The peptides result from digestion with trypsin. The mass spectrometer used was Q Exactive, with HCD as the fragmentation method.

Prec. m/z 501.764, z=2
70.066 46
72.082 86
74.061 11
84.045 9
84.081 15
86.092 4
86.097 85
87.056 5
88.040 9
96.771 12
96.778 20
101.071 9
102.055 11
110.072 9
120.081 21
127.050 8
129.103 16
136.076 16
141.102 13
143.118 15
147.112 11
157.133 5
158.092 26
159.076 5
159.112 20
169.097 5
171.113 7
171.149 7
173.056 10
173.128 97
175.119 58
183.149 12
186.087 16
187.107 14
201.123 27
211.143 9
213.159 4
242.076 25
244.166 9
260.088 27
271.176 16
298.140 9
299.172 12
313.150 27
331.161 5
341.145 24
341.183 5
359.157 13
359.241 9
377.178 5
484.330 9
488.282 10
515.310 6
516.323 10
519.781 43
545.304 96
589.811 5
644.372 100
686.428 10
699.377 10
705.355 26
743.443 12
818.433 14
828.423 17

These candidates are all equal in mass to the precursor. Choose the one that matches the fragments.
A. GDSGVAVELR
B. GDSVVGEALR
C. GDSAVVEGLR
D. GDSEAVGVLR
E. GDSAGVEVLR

Chosen: B (GDSVVGEALR).

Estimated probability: 99%
Matched peaks: V immonium 72.08 | E-H2O immonium 84.05 | L/I immonium 86.10 | D immonium 88.04 | E immonium 102.06 | y1-NH3 158.09 | int(SV-CO) 159.11 | int(SV-H2O) 169.10 | b2 173.06 | y1 175.12 | int(SV) 187.11 | b3-H2O 242.08 | b3 260.09 | y2-NH3 271.18 | a4 331.16 | b4-H2O 341.15 | b4 359.16 | y3 359.24 | y4 488.28 | y5 545.30 | y6 644.37 | y7 743.44